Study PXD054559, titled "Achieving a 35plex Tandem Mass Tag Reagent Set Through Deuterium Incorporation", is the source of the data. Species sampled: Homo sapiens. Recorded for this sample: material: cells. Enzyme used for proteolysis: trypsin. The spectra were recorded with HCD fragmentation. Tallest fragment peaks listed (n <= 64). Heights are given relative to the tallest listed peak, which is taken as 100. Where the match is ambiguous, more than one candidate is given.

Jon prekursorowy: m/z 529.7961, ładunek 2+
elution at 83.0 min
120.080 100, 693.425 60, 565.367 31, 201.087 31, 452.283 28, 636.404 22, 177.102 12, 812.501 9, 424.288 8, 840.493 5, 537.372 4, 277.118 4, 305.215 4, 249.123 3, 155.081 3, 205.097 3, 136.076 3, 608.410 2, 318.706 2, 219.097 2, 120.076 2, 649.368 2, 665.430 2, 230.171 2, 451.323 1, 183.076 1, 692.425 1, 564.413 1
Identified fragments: 219.097 y2; 452.283 b1; 565.367 b2; 636.404 b3; 693.425 b4; 840.493 b5; 201.087 y2-H2O; 424.288 a1; 537.372 a2; 608.410 a3; 665.430 a4; 812.501 a5; 177.102 GF-CO internal; 205.097 GF internal; 249.123 FE-CO internal; 277.118 FE internal; 120.080 imm F; 305.215 whole tag
Peptide: [TMTpro]-FLAGFEA [probable, 95%]
Precursor error: +0.7 ppm
Explained intensity: 95%
Bond coverage: 5 of 6
From protein: ATP synthase F(1) complex subunit alpha, mitochondrial (ATP5F1A, P25705)
Protein positions: 547-553
Taxon: Homo sapiens
Precursor neutral mass: 1057.578 Da
Cleavage: one end was not made by the enzyme
Residues whose order the peaks leave open: E6-A7